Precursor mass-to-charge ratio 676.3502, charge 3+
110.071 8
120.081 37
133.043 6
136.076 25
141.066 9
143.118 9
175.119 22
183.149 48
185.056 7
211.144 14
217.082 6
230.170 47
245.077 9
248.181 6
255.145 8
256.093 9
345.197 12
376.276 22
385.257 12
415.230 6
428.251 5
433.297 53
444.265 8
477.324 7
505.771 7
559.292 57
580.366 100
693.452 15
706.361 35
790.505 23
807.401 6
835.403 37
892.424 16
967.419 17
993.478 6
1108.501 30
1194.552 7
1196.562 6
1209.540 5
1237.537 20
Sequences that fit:
- [TMT6plex]-DVDFEGTDEPIFGK[TMT6plex] (prob. 0.99)
Modifications: a TMT 6/10/11-plex tag on the N-terminus and a TMT 6/10/11-plex tag on K14; Chemical formula: C86[13C]8H141N17[15N]2O30; Precursor mass error: -0.6 ppm; Share of listed intensity explained: 77%; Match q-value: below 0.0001; Protein: Exosome RNA helicase MTR4 (MTREX, P42285); Taxon: Homo sapiens; Observed mass: 2026.029 Da; Stretches of unproven order: none
Ion assignments:
* 580.366 = y3
* 559.292 = b3
* 433.297 = y2
* 183.149 = internal-PI-CO
* 230.170 = tag ion
* 835.403 = b5
* 120.081 = immonium F
* 706.361 = b4
* 1108.501 = b8
* 790.505 = y5
* 376.276 = y1
* 1237.537 = b9
* 892.424 = b6
* 693.452 = y4
* 211.144 = internal-PI
* 345.197 = b1
* 245.077 = internal-DE
* 444.265 = b2
* 993.478 = b7
* 217.082 = internal-TD
* 1209.540 = a9

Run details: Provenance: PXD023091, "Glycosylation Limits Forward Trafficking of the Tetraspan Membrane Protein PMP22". Sample species: Homo sapiens. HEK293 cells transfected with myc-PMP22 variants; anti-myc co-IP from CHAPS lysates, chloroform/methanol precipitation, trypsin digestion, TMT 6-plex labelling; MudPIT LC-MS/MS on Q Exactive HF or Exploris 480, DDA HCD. Conditions of this sample: strain: HEK293; material: cell lysate; treatment: anti-myc co-immunoprecipitation (PMP22 bait); extract: anti-myc immunoprecipitate; method: TMT 6-plex, MudPIT LC-MS/MS. For digestion, trypsin was used. Fragmentation was carried out by HCD.